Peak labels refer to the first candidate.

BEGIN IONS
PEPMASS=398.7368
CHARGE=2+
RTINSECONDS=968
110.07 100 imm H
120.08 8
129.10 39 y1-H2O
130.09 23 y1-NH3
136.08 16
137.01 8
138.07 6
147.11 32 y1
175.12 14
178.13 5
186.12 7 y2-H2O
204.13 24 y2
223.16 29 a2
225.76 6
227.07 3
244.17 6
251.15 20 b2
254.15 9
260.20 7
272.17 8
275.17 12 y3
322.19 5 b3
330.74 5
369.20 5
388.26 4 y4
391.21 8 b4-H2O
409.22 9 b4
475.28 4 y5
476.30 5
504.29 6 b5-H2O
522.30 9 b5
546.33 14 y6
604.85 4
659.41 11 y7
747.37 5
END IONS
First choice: HLASLAGK - 99%
Molecular formula: C35H61N11O10
Calculated mass: 795.4603 Da
Bond coverage: 7 of 7

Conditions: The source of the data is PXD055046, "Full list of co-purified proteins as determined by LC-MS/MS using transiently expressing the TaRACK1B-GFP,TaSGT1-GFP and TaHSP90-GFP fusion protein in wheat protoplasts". This sample is of Triticum aestivum origin. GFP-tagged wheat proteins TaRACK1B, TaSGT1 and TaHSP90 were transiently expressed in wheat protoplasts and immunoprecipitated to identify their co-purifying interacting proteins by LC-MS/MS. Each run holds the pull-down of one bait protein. Sample details: material: protoplasts; genotype: transient expression of TaSGT1-GFP; treatment: bait TaSGT1-GFP; time: 16 h after transfection; extract: immunoprecipitation eluate. Digested with trypsin. The data were collected using HCD fragmentation.